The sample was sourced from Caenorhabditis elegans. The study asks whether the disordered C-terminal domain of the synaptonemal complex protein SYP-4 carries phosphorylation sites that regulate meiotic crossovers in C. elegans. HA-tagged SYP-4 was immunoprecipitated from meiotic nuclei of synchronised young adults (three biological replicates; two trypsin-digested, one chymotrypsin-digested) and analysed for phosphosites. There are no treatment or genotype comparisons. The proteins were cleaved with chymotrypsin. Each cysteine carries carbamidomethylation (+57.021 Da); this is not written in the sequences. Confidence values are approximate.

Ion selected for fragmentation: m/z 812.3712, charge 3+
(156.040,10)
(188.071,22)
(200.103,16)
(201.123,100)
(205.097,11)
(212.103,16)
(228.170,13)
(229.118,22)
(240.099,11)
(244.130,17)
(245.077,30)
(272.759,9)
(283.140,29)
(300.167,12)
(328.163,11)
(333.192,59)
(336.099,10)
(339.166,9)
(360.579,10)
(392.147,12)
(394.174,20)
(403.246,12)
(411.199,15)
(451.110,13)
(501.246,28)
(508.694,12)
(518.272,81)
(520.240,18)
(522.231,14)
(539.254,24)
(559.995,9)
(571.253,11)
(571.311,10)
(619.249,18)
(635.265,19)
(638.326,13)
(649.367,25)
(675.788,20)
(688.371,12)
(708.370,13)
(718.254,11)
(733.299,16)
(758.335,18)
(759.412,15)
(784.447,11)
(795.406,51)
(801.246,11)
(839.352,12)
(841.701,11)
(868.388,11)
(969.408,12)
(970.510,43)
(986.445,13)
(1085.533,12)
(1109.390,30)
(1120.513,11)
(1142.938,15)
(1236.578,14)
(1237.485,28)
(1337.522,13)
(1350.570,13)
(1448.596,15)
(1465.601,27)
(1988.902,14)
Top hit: DIKDEFKDEDDDPNAQQVKW, strong, 90%
PTMs: none | Monoisotopic mass: 2434.0925 Da | Error: -0.3 ppm | Intensity explained: 39% | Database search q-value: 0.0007 | Protein match: Striatin N-terminal domain-containing protein (cash-1, A0A486WY88) | Protein positions: 333-352 | Species: Caenorhabditis elegans | Neutral mass: 2434.092 Da | Order taken from the database: D1-I2, K3-E9, P13-N14, Q16-V18
Fragment matches: y1+ = 205.097; y2+ = 333.192; y5+ = 688.371; y6+ = 759.412; y8+ = 970.510; y9+ = 1085.533; b2+ = 229.118; b9+ = 1120.513; b11+ = 1350.570; b11++ = 675.788; b12+ = 1465.601; b12++ = 733.299; a2+ = 201.123; int. PNA = 283.140; int. AQQ = 328.163; int. DEF = 392.147; int. PNAQ = 411.199; int. KDEF = 520.240; int. PNAQQ = 539.254; int. PNAQQV = 638.326